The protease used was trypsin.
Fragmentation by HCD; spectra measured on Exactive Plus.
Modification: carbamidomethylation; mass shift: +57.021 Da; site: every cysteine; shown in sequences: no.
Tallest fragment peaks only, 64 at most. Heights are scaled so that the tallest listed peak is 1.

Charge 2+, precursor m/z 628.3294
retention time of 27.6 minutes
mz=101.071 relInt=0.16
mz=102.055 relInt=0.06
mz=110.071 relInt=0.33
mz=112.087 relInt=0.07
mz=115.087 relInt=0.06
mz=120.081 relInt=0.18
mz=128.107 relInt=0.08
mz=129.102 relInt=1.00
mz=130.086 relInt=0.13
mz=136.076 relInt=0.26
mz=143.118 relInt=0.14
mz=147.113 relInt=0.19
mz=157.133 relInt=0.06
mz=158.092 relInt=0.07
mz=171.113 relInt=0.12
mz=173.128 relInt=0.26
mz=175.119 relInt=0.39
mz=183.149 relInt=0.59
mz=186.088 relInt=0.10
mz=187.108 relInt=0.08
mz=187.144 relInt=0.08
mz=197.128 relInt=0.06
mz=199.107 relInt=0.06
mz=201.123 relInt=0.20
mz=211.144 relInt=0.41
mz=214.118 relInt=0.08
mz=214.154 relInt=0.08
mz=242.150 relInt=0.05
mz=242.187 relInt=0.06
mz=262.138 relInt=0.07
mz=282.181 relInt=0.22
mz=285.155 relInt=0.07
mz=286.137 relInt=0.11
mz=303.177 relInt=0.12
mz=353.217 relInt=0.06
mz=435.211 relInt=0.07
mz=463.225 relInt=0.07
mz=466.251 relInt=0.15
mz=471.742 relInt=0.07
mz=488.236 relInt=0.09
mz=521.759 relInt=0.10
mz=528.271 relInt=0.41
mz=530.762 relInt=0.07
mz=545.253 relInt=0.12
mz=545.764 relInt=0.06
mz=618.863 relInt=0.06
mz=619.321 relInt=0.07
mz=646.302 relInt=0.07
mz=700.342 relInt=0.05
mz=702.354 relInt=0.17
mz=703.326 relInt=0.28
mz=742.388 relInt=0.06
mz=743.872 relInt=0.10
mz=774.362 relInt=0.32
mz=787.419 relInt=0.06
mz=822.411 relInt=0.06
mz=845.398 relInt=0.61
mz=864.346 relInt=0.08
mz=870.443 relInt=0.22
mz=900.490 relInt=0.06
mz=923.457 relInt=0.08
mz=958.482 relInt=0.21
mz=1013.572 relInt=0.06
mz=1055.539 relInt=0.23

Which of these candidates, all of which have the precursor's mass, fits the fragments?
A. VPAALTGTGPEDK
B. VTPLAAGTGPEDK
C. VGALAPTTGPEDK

(B)

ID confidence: very high, 99%
Assigned peaks:
- 102.055: immonium E
- 129.102: y1-H2O
- 130.086: y1-NH3
- 147.113: y1
- 173.128: a2
- 201.123: b2
- 262.138: y2
- 282.181: PLA internal
- 353.217: PLAA internal
- 488.236: y4
- 528.271: y11^2+
- 545.253: y5
- 619.321: precursor-H2O^2+
- 646.302: y6
- 703.326: y7
- 774.362: y8
- 845.398: y9
- 958.482: y10
- 1055.539: y11